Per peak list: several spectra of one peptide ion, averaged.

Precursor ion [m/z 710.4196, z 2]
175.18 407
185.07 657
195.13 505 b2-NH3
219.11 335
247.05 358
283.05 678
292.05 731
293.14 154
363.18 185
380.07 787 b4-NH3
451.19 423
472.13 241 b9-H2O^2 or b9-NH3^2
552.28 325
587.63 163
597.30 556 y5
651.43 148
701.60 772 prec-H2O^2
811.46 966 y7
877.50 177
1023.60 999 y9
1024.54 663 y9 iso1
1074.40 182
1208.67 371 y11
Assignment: NPNAVITLHSLIK (high, 90%)
Mods: none

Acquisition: This sample is of Zea mays origin. Fragmented by HCD. Fragment m/z values are accurate only to about 0.5.